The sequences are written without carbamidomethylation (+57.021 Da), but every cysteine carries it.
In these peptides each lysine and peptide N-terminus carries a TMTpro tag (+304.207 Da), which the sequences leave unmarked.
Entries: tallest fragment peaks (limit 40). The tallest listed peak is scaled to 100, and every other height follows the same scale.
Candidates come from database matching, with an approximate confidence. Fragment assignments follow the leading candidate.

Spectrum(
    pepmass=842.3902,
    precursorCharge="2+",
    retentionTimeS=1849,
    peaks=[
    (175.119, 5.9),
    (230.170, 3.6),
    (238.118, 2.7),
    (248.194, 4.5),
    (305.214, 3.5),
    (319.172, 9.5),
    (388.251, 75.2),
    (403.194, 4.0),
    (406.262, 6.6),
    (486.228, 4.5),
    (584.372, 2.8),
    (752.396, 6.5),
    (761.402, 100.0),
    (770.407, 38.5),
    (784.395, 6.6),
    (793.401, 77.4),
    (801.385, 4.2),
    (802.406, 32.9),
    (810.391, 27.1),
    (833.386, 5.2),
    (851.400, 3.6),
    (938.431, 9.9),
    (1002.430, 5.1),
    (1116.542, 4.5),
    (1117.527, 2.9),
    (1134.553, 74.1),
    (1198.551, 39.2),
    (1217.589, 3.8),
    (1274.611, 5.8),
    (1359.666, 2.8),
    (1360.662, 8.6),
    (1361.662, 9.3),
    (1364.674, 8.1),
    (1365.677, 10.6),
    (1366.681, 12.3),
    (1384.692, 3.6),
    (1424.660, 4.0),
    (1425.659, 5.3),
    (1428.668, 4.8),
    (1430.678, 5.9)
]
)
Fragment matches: y(1) 175.12, y(8) 1002.43, y(10) 1198.55, b(1) 486.23, y(7)-CH4SO 851.40, y(8)-CH4SO 938.43, y(10)-CH4SO 1134.55, b(3)-H3PO4 584.37, precursor-H3PO4^2 793.40, precursor-CH4SO^2 810.39, precursor-H2O^2 833.39, intact tag 305.21
Putative IDs:
1) T[+79.9663]PVSYQNTM[+15.9949]SR (confidence 90%)
Mods: phosphorylation on T1 and oxidation on M9; Elemental formula: C61[13C]7H112N17[15N]2O26PS; Theoretical neutral mass: 1682.7660 Da; Share of listed intensity explained: 40%; Bonds covered: 3 of 10; Source protein: Nuclear receptor corepressor 1 (NCOR1, O75376); Protein positions: 1484-1494; Organism: Homo sapiens; Residues the ladder does not order: P2-V3, S4-S10

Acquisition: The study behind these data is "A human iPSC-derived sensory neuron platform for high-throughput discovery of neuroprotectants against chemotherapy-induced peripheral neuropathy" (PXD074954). Sample species: Homo sapiens. Sample conditions: run type: fraction series; extract: Fe-NTA phosphopeptide enrichment; fraction: 11. The protein sample was treated with trypsin for digestion. Mass spectrometer Orbitrap Ascend, fragmentation HCD.